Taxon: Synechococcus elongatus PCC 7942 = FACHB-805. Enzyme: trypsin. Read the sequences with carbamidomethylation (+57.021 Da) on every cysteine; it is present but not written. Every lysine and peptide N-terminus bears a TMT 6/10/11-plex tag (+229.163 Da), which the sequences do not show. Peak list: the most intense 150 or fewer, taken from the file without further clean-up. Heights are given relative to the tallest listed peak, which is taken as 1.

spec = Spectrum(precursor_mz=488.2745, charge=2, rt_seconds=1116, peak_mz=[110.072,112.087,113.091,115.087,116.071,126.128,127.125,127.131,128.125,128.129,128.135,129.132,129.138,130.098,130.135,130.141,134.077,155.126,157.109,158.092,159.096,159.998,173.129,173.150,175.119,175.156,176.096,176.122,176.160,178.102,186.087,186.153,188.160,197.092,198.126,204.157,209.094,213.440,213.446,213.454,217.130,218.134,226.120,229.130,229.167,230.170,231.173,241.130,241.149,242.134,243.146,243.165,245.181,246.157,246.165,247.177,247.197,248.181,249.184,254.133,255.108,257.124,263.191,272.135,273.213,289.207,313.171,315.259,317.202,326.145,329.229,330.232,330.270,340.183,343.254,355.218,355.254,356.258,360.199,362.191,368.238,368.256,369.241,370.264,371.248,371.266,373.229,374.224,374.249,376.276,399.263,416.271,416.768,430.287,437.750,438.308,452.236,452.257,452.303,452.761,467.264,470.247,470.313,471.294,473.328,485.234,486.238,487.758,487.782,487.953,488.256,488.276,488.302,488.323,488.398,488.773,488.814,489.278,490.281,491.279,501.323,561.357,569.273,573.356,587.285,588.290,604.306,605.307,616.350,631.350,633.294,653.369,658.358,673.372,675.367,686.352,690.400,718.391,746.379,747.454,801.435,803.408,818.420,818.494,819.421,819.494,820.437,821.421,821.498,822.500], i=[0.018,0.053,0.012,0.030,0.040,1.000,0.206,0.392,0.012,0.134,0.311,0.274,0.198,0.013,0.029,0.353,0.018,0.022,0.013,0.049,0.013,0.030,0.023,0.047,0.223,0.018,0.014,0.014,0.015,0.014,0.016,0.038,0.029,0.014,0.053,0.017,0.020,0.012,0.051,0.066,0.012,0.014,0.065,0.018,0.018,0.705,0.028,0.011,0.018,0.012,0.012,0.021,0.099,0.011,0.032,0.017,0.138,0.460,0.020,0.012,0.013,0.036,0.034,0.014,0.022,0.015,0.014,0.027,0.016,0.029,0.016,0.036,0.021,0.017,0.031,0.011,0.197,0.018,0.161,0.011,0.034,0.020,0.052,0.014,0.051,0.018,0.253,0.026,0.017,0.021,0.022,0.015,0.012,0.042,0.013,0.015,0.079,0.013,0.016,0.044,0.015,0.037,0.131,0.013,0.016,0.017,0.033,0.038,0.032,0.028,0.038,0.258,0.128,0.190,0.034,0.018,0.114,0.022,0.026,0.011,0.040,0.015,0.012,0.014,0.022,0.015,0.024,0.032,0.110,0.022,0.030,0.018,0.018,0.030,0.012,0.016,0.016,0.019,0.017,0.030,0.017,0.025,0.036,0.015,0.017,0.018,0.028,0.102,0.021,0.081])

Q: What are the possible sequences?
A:
1) LSADGQR (prob. 99%)

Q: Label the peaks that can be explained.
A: y1 (175.119), y3 (360.199), y6 (633.294), b1 (343.254), b2 (430.287), b3 (501.323), b4 (616.350), b5 (673.372), b6 (801.435), y1-H2O (157.109), y1-NH3 (158.092), a1 (315.259), a3 (473.328), prec++ (488.276), immonium R-NH3 (112.087), tag ion (230.170), reporter ion (126.128), reporter ion (127.125), reporter ion (127.131), reporter ion (128.125), reporter ion (128.129), reporter ion (128.135), reporter ion (129.132), reporter ion (129.138), reporter ion (130.135), reporter ion (130.141), immonium R-NH3 iso1 (113.091), y1-NH3 iso1 (159.096), y1 iso1 (176.122), tag ion iso1 (231.173)